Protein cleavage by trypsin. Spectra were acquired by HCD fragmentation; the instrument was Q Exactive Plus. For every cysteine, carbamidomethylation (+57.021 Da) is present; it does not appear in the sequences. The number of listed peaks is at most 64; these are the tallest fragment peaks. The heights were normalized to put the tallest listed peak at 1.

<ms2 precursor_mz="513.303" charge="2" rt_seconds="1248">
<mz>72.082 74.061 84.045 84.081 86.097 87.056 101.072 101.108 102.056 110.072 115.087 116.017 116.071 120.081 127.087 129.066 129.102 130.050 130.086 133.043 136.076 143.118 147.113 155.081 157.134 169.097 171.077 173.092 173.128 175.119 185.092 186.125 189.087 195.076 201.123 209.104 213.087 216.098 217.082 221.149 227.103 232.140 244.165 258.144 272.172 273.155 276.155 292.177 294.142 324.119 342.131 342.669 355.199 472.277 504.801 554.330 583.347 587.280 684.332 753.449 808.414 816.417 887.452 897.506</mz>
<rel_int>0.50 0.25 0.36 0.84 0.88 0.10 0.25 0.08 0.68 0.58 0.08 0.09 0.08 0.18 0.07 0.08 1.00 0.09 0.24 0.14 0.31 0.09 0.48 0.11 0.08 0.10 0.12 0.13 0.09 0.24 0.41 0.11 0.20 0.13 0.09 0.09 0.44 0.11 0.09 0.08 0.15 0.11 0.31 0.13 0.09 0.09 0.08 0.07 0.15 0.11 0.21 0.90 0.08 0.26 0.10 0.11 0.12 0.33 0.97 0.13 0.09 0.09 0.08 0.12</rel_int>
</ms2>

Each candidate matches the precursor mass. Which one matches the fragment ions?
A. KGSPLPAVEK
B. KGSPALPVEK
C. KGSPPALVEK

B, sequence KGSPALPVEK.

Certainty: 99%
Matched peaks:
m/z 72.082: imm V
m/z 84.045: imm E-H2O
m/z 84.081: imm K-NH3
m/z 86.097: imm L/I
m/z 101.108: a(1)
m/z 102.056: imm E
m/z 129.102: y(1)-H2O
m/z 130.086: y(1)-NH3
m/z 147.113: y(1)
m/z 169.097: b(2)-NH3
m/z 186.125: b(2)
m/z 258.144: y(2)-H2O
m/z 273.155: b(3)
m/z 276.155: y(2)
m/z 472.277: y(4)
m/z 554.330: b(6)
m/z 753.449: y(7)
m/z 897.506: y(9)